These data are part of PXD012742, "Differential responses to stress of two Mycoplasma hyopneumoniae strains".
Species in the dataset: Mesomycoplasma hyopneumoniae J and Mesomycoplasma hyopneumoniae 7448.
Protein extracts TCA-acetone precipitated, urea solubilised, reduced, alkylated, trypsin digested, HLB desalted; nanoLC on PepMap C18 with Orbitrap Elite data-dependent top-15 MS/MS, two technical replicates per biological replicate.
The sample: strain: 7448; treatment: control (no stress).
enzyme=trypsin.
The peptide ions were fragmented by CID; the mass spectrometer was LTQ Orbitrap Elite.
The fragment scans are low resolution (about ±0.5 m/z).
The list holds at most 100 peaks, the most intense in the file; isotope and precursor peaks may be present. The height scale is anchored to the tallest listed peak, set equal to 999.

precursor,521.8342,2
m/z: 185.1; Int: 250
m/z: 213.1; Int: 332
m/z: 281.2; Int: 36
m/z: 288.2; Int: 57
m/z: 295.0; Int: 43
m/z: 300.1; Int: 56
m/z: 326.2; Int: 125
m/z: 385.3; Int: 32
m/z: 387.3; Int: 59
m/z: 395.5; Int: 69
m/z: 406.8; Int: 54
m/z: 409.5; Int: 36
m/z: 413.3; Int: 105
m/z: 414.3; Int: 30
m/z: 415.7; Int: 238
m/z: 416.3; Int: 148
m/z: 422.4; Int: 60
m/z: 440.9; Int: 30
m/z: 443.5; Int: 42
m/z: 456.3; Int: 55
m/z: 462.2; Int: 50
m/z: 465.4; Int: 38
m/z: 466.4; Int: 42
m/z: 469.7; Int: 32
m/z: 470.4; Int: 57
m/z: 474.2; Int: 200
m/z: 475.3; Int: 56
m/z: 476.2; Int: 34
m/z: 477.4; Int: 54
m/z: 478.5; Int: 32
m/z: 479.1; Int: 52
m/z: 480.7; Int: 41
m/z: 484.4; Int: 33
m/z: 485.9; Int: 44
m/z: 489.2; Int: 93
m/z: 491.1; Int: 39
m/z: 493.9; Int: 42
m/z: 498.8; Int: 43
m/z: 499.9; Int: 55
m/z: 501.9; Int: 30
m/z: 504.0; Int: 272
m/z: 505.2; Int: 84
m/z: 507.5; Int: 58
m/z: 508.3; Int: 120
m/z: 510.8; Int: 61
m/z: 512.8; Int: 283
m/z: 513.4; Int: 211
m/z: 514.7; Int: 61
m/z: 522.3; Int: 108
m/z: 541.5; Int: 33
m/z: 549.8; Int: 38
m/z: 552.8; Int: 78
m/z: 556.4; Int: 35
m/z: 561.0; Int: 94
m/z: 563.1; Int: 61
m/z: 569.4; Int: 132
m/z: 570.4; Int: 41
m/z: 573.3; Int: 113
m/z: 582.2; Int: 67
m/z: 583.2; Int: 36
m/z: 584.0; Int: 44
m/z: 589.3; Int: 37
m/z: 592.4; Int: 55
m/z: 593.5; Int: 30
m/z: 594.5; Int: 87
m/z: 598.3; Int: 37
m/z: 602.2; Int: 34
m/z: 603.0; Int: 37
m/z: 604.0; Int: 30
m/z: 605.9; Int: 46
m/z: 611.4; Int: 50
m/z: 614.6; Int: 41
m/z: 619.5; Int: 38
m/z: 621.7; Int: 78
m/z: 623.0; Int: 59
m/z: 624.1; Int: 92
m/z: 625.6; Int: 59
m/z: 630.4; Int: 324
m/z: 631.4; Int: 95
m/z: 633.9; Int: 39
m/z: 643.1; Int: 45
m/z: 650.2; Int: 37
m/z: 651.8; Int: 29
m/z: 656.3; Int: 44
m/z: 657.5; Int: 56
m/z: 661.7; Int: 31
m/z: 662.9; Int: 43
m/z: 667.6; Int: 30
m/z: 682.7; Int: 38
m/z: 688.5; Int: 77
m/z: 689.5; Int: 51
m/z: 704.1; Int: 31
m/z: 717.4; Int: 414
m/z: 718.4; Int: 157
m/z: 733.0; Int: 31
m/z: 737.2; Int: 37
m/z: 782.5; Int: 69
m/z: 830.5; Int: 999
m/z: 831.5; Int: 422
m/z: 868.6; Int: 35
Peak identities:
* 288.2 = y2 +IR
* 387.3 = y3 +V
* 474.2 = y4 +S
* 573.3 = y5 +V
* 630.4 = y6 +G
* 717.4 = y7 +S
* 830.5 = y8 +L
* 415.7 = y8(2+)
* 213.1 = b2 +LV
* 326.2 = b3 +L
* 413.3 = b4 +S
* 569.4 = b6 +GV
* 656.3 = b7 +S
* 868.6 = b9 +VI
* 185.1 = a2
* 385.3 = a4
* 512.8 = prec-H2O(2+)
* 414.3 = b4 M+1
* 475.3 = y4 M+1
* 570.4 = b6 M+1
* 631.4 = y6 M+1
* 718.4 = y7 M+1
* 831.5 = y8 M+1
ID: LVLSGVSVIR (0.99)
Mods: none
Molecular formula: C47H87N13O13
Theoretical neutral mass: 1041.6546 Da
Matched intensity: 51%
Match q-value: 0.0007
Source protein: Pyruvate kinase (pyk, Q4AAK7)
Protein positions: 28-37
Taxon: Mesomycoplasma hyopneumoniae
Neutral mass: 1041.654 Da